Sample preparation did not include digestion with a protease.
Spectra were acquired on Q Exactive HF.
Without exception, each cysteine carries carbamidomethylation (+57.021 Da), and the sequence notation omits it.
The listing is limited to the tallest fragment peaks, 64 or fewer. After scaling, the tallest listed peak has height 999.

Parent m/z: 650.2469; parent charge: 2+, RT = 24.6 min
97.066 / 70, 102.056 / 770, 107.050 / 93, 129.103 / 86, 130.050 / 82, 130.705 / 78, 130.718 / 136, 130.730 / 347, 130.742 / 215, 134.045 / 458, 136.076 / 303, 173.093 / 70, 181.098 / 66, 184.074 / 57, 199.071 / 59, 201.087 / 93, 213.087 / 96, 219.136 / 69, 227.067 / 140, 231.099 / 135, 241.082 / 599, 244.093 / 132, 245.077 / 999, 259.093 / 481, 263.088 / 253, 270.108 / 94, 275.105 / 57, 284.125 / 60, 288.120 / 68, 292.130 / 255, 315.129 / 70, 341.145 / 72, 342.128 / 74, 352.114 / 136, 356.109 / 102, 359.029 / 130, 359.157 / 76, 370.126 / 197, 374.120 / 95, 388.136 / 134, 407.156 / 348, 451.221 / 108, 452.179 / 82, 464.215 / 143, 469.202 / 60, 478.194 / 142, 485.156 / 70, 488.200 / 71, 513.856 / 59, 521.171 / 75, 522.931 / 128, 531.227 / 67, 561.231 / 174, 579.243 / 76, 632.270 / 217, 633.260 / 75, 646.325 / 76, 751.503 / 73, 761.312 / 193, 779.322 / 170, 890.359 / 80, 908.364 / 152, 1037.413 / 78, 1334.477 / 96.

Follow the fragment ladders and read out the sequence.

A precursor at m/z 650.2469 with charge 2+ means a neutral mass of 1298.479 Da.

Beginning at water plus a proton (19.018), read the y ions from the C-terminus:
y1 134.045: +115.027 = D
y2 263.088: +129.043 = E
y4 521.171: +258.083 = perhaps E + E
How far from the last y ion to MH+? 778.32 = a stretch of undetermined residues

We read the b series from the N-terminus, starting from a proton (1.007):
b2 292.130: +291.123 = tentatively Q + Y, order unknown
b3 407.156: +115.026 = D
b4 478.194: +71.038 = A
b5 579.243: +101.049 = T
b7 779.322: +200.079 = tentatively A + E, order unknown
b8 908.364: +129.042 = E
b9 1037.413: +129.049 = E
(MH+ - H2O) less the final b ion: 244.06 = tentatively D + E, order unknown

So far the sequence reads <291.123>DAT<200.079>EEED, with masses in place of the unread parts.

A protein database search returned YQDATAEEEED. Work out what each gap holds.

Gap 291.123 -> YQ (291.122)
Gap 200.079 -> AE (200.080)
Whole peptide: calculated 1298.479 Da, measured 1298.479.

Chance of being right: 99%
Identified fragments: {"y2-H2O": 245.077, "Imm-E": 102.056, "internal EE-H2O": 241.082, "internal EE": 259.093, "y1": 134.045, "b3": 407.156, "Imm-Y": 136.076, "b2": 292.130, "y2": 263.088, "b6-H2O": 632.270, "internal EEE-H2O": 370.126, "b7-H2O": 761.312, "b5-H2O": 561.231, "b7": 779.322, "b8": 908.364, "b4": 478.194, "internal EE-CO": 231.099, "internal EEE": 388.136, "internal QD": 244.093, "y3-H2O": 374.120, "internal DAT-H2O": 270.108, "internal AE": 201.087, "b8-H2O": 890.359, "b9": 1037.413, "b5": 579.243, "internal DATA": 359.157, "y4": 521.171, "internal QDA": 315.129, "internal AT": 173.093, "internal DAT": 288.120, "b2-NH3": 275.105}